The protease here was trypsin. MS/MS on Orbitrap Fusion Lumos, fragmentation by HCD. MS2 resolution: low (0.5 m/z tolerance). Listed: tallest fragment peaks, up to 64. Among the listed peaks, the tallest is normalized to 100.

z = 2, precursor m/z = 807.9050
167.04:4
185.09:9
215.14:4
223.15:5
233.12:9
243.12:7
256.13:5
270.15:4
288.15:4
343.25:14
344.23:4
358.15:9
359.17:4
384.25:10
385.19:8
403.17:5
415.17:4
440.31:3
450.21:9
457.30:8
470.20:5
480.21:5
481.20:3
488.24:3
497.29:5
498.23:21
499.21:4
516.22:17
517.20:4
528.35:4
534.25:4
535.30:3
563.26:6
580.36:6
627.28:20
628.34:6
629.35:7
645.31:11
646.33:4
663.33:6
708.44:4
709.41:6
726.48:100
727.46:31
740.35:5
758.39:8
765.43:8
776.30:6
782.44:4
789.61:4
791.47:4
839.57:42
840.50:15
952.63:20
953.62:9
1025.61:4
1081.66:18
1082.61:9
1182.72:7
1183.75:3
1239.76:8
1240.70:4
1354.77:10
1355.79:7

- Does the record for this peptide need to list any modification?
  None.

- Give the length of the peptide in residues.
  15 amino acid residues.

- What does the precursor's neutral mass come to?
  The expression (m/z − 1.00728) × 2 evaluates to 1613.795 Da.

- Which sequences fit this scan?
  EMDGTEIIPTANPVK
Conf.: confident
Other candidates: none

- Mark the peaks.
  a2 233.12; b2-H2O 243.12; y3 343.25; b3-H2O 358.15; b4-H2O 415.17; y4-NH3 440.31; y4 457.30; b5-H2O 516.22; y5 528.35; b5 534.25; y6 629.35; b6-H2O 645.31; b6-H2O isotope 646.33; b6 663.33; y7-H2O 708.44; y7-NH3 709.41; y7 726.48; y7 isotope 727.46; b7-H2O 758.39; b7 776.30; y8 839.57; y8 isotope 840.50; y9 952.63; y9 isotope 953.62; y10 1081.66; y10 isotope 1082.61; y11 1182.72; y11 isotope 1183.75; y12 1239.76; y12 isotope 1240.70; y13 1354.77; y13 isotope 1355.79